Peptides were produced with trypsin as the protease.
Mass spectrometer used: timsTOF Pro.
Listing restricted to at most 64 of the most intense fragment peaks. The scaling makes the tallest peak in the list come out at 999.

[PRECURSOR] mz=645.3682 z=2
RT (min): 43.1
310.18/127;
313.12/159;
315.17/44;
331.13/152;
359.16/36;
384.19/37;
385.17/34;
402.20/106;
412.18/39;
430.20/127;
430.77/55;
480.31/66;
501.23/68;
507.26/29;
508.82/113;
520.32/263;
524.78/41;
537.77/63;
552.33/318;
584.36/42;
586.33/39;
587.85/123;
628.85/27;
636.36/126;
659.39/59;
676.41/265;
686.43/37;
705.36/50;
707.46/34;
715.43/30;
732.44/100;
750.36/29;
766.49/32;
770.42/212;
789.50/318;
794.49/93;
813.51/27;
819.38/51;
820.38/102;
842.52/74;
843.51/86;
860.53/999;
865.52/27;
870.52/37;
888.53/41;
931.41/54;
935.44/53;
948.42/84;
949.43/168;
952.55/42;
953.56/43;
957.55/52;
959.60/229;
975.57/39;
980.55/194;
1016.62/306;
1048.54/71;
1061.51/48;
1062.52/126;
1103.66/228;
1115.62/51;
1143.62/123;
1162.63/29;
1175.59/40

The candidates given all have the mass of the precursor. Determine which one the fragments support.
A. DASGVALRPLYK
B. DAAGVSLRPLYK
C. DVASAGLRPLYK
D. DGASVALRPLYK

DASGVALRPLYK, choice A. Totals of matched b and y ions: 19 for A, 11 for B, 9 for C and 15 for D.

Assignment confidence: 99%
Peaks accounted for: 310.18 [y2]; 520.32 [y4]; 676.41 [y5]; 789.50 [y6]; 860.53 [y7]; 430.77 [y7^2]; 959.60 [y8]; 480.31 [y8^2]; 1016.62 [y9]; 508.82 [y9^2]; 1103.66 [y10]; 552.33 [y10^2]; 587.85 [y11^2]; 331.13 [b4]; 430.20 [b5]; 501.23 [b6]; 770.42 [b8]; 980.55 [b10]; 1143.62 [b11]; 659.39 [y5-NH3]; 843.51 [y7-NH3]; 313.12 [b4-H2O]; 412.18 [b5-H2O]; 952.55 [a10]; 1115.62 [a11]; 636.36 [parent-H2O^2]; 315.17 [internal-ASGV]; 953.56 [a10 M+1]